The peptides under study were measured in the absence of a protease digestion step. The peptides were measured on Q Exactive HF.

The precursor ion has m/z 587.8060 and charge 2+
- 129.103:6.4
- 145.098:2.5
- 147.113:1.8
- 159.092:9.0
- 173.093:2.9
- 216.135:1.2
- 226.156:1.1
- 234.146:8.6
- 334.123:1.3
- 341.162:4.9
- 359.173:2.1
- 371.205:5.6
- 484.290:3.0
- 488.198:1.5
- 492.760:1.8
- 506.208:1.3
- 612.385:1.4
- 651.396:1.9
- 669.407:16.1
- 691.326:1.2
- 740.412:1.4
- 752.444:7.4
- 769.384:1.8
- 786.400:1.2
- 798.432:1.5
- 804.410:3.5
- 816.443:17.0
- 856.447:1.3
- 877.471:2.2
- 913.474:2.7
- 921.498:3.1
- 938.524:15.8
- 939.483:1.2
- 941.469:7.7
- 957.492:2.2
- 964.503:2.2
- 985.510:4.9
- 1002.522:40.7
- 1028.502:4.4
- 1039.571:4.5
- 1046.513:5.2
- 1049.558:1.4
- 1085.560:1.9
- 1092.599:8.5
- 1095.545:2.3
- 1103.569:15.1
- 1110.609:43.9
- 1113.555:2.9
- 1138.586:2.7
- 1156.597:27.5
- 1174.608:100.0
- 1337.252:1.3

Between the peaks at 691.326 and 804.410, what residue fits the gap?
Taking the difference yields 113.084, in agreement with leucine or isoleucine (L/I), residue mass 113.084.

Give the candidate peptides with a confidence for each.
ATWM[Oxidation]GKIHSK
Match confidence: 99%

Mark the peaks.
m/z 129.10: y1-H2O
m/z 145.10: a2
m/z 147.11: y1
m/z 159.09: Imm-W
m/z 173.09: b2
m/z 216.14: y2-H2O
m/z 234.15: y2
m/z 341.16: b3-H2O
m/z 359.17: b3
m/z 371.21: y3
m/z 484.29: y4
m/z 488.20: b4-H2O
m/z 492.76: y8-H2O++
m/z 506.21: b4
m/z 612.39: y5
m/z 651.40: y6-H2O
m/z 669.41: y6
m/z 691.33: b6
m/z 740.41: b7-CH4SO
m/z 752.44: y7-CH4SO
m/z 786.40: b7-H2O
m/z 798.43: y7-H2O
m/z 804.41: b7
m/z 816.44: y7
m/z 877.47: b8-CH4SO
m/z 913.47: a8
m/z 938.52: y8-CH4SO
m/z 941.47: b8
m/z 964.50: b9-CH4SO
m/z 1002.52: y8
m/z 1028.50: b9
m/z 1039.57: y9-CH4SO
m/z 1085.56: y9-H2O
m/z 1103.57: y9
m/z 1174.61: parent

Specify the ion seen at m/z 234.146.
m/z 234.146 represents y2, namely the last 2 residues (SK), charge 1+.

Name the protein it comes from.
Xaa-Pro dipeptidase (PEPD, P12955), residues 105 to 114.

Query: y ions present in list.
y1, y2, y3, y4, y5, y6, y7, y8 and y9.

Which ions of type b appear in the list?
b2, b3, b4, b6, b7, b8 and b9.